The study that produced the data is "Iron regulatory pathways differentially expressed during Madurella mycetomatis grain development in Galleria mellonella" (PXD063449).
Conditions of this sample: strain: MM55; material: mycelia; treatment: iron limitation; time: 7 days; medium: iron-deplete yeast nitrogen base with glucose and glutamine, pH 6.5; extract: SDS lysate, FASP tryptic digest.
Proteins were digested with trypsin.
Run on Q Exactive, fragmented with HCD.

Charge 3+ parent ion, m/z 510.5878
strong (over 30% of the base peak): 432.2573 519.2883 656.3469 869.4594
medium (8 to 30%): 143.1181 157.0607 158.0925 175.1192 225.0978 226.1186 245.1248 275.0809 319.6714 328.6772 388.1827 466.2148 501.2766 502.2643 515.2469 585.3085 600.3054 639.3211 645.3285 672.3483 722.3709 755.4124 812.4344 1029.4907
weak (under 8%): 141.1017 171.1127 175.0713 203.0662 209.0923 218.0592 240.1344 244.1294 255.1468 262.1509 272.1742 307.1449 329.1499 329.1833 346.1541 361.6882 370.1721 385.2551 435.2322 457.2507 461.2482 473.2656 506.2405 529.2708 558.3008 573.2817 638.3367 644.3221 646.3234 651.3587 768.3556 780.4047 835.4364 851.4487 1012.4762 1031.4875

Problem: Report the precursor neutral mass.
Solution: 1528.742 Da, the result of (m/z minus 1.00728) times 3.

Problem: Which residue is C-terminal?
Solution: R, that is, arginine.

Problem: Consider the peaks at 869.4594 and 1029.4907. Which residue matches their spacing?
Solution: gap=160.0313; residue=cysteine (C) with carbamidomethylation; residue mass=160.0306

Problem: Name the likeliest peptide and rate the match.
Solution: SDKGLC(+57.02)GGVHSGLSR (firm, 99%)

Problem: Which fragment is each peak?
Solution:
143.1181 → int. GL-CO
158.0925 → y1-NH3
171.1127 → int. GL
175.0713 → a2
175.1192 → y1
203.0662 → b2
218.0592 → int. C(+57.02)G
225.0978 → int. HS
244.1294 → int. DK
245.1248 → y2-NH3
262.1509 → y2
275.0809 → int. C(+57.02)GG
319.6714 → y6-H2O++
328.6772 → y6++
370.1721 → b4-H2O
388.1827 → b4
432.2573 → y4
435.2322 → y9++
502.2643 → y5-NH3
506.2405 → b10++
515.2469 → y10++
519.2883 → y5
600.3054 → y12++
638.3367 → y6-H2O
639.3211 → y6-NH3
656.3469 → y6
755.4124 → y7
812.4344 → y8
851.4487 → y9-H2O
869.4594 → y9
1029.4907 → y10